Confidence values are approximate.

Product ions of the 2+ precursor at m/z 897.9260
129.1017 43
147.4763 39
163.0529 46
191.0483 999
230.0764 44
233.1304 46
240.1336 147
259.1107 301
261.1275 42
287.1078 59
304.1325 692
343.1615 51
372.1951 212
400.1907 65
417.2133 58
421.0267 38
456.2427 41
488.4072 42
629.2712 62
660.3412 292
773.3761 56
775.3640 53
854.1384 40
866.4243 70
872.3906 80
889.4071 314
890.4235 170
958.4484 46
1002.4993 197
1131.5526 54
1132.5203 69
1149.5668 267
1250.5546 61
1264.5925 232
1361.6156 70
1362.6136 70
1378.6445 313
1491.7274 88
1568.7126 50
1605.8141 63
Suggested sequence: [Carbamyl]-M[Oxidation]LLNDFLNDQNRDK - 0.99
Elemental formula: C74H119N23O27S
Monoisotopic mass: 1793.8366 Da
Precursor error: +0.4 ppm
Explained intensity: 75%
Bond coverage: 9 of 13
Stretches of unproven order: Q10-K14
Assigned peaks: 129.1017 (y1-18), 163.0529 (a1), 191.0483 (b1), 230.0764 (internal ND), 240.1336 (b2-64), 304.1325 (b2), 343.1615 (internal LND), 417.2133 (b3), 456.2427 (internal LLND), 629.2712 (b5-17), 660.3412 (y5), 775.3640 (y6), 872.3906 (y7-17), 889.4071 (y7), 1002.4993 (y8), 1131.5526 (y9-18), 1132.5203 (y9-17), 1149.5668 (y9), 1264.5925 (y10), 1361.6156 (y11-17), 1362.6136 (y11-17+i), 1378.6445 (y11), 1491.7274 (y12)

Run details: The sample was taken from Homo sapiens. Experimental condition: material: lung tissue; clinical group: lung squamous cell carcinoma tumor; method: label-free LC-MS/MS, Q Exactive, basic reversed-phase fractionation; fraction: bRPLC fraction 03. The enzyme used for digestion was trypsin. Fragmentation mode: HCD.